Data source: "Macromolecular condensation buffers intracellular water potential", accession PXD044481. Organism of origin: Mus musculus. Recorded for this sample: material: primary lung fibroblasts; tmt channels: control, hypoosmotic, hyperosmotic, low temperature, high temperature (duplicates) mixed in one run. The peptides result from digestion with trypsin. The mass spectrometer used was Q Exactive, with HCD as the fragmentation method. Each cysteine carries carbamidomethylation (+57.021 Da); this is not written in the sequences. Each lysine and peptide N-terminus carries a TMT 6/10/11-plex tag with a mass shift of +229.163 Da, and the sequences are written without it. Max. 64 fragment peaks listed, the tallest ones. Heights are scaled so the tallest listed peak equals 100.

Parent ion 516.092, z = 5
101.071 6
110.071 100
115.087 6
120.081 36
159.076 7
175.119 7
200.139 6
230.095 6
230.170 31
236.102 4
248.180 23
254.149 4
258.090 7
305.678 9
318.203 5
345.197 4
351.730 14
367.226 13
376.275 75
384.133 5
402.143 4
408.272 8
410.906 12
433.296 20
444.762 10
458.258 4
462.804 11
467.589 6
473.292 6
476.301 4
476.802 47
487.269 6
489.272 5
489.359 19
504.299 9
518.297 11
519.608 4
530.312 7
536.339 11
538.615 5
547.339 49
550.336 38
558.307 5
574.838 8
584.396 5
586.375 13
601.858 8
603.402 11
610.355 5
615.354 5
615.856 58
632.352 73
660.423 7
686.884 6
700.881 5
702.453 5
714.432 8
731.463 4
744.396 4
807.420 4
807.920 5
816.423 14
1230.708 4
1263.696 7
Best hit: KDIHFMPCSGLTGANIK
Chance of being right: 50%
Other contenders: KDIHFMPCSGLTGANLK, probability 50%
I/L variants: identical fragment masses.
Observed mass: 2575.424 Da
Ions assigned (best match): 110.07 (imm. H), 120.08 (imm. F), 159.08 (internal TG), 230.10 (internal PC-28), 230.17 (cleaved tag), 258.09 (internal PC), 318.20 (b4(3+)), 351.73 (b2(2+)), 367.23 (b5(3+)), 376.28 (y1), 402.14 (internal PCSG), 408.27 (b3(2+)), 410.91 (b6(3+)), 476.80 (b4(2+)), 489.36 (y2), 550.34 (b5(2+)), 586.38 (y3-17), 603.40 (y3), 615.86 (b6(2+)), 702.45 (b2), 714.43 (y5-17), 731.46 (y5), 744.40 (b8(2+)), 807.42 (b10-18(2+)), 807.92 (b10-18(2+)+i), 816.42 (b10(2+)), 1230.71 (b6)